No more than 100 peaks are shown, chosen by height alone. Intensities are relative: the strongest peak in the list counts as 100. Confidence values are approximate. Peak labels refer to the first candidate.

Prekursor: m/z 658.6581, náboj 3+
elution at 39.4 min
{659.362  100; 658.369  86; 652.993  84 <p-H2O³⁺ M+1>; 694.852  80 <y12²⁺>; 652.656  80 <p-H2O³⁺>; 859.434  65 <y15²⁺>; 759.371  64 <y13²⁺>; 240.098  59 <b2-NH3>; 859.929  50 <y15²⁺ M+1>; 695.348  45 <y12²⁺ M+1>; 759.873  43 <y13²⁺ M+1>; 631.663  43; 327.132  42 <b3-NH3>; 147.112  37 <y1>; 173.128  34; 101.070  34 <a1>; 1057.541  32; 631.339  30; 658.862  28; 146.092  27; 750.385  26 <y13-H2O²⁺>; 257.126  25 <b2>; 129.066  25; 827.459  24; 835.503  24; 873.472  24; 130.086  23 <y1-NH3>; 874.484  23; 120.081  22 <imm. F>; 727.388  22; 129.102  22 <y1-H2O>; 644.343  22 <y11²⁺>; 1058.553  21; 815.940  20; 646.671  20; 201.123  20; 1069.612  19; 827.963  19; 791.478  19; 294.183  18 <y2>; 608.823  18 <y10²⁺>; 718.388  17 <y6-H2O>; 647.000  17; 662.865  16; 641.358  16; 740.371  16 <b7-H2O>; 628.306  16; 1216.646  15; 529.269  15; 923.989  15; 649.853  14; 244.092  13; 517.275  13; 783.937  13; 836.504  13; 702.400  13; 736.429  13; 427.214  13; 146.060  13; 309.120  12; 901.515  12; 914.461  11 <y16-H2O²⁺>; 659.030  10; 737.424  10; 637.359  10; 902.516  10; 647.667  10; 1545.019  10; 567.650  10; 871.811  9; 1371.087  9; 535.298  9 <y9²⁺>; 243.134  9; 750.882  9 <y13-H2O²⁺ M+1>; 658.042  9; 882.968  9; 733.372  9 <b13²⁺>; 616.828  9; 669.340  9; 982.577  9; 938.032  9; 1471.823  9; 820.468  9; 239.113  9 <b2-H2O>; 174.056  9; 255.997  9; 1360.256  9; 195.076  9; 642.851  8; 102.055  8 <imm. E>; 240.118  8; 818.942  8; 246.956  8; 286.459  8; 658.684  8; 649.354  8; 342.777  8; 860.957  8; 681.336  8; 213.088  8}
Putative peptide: QQSLETAM[Oxidation]SFVARNTFK, 90%
Mods: oxidation on M8 | Molecular formula: C85H136N24O28S | Cleavages seen: 9 of 16 | Source protein: Collagen alpha-3(VI) chain (COL6A3, P12111) | Position in protein: 2484-2500 | Taxon: Homo sapiens | Neutral mass: 1972.952 Da

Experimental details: Organism of origin: Homo sapiens. Digestion was done with trypsin. Acquired with HCD fragmentation.